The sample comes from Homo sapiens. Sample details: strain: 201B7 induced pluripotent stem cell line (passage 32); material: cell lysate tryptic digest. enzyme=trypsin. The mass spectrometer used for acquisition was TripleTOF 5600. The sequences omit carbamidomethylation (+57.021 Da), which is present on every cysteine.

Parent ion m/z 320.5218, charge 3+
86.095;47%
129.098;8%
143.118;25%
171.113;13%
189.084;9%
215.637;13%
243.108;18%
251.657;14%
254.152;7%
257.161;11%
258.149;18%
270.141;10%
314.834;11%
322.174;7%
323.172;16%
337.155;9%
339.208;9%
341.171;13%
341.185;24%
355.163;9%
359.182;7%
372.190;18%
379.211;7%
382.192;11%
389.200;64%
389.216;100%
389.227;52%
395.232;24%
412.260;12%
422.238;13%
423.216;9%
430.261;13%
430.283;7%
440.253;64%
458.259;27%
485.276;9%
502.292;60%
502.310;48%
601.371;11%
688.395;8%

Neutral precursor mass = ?
It comes to 958.544 Da, via (m/z − 1.00728) × 3.

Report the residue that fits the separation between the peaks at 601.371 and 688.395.
The gap comes to 87.024. The residue that fits is serine (S), residue mass 87.032.

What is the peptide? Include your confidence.
GLTSVINQK (firm, 99%)

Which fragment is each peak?
389.216 y3, 440.253 b5-H2O, 502.292 y4, 86.095 immonium L/I, 458.259 b5, 143.118 a2, 395.232 y7 2+, 341.185 b4-H2O, 372.190 y3-NH3, 243.108 internal NQ, 258.149 y2-NH3, 251.657 y4 2+, 171.113 b2, 601.371 y5, 257.161 y2-H2O, 485.276 y4-NH3, 688.395 y6, 254.152 b3-H2O

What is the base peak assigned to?
m/z 389.216 corresponds to y3, i.e. the last 3 residues (NQK), charge 1+.

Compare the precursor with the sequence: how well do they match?
The expected m/z is 320.5222, making the error -1.2 ppm.

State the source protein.
L-lactate dehydrogenase B chain (LDHB, P07195), residues 300 to 308.

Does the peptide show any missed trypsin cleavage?
No site was missed.